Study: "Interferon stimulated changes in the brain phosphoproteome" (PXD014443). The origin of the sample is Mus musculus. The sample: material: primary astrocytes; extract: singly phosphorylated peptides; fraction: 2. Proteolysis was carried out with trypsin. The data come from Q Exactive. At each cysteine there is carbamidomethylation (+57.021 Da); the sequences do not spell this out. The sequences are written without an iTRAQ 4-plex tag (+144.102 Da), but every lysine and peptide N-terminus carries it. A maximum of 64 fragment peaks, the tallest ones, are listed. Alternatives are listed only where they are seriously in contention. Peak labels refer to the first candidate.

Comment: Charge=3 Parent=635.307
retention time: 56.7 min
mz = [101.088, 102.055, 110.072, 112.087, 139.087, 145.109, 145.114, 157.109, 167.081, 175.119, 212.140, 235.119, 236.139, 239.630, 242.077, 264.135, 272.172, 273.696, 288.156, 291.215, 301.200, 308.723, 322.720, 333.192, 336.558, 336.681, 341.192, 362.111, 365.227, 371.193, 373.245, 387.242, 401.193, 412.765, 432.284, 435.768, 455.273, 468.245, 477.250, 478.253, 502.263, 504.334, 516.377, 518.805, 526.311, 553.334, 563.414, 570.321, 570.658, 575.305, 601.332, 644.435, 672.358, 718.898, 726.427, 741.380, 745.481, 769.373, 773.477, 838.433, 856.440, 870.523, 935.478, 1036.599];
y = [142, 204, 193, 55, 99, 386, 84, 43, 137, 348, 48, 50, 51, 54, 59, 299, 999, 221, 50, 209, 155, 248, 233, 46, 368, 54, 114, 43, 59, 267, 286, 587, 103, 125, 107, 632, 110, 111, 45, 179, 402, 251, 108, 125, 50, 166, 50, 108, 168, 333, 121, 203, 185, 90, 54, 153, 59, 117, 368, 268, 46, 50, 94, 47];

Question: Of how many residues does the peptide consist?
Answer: Residue count: 13.

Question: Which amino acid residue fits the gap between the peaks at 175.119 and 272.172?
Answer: The step is 97.053; proline (P) has residue mass 97.053 and matches it.

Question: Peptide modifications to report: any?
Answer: Yes, this peptide has phosphorylation on S7 and phosphorylation on S11.

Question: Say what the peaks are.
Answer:
imm(E)	102.055
imm(H)	110.072
imm(R-NH3)	112.087
whole tag	145.109
y1-H2O	157.109
y1	175.119
int. PH	235.119
y4-H3PO4++	239.630
y2	272.172
y5-H3PO4++	288.156
b3++	322.720
y6-H3PO4++	336.681
y3-H3PO4	341.192
int. PPS(+79.97)	362.111
b4++	387.242
b5++	435.768
y4-H3PO4	478.253
b2	516.377
b7-H3PO4++	518.805
y5-H3PO4	575.305
b3	644.435
y6-H3PO4	672.358
a4	745.481
b4	773.477
b5	870.523
b7-H3PO4	1036.599

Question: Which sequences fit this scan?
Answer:
1. VKQEPPS(+79.97)PPHS(+79.97)PR: 99%

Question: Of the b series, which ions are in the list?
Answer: b2, b3, b4 and b5.

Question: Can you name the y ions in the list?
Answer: y1 and y2.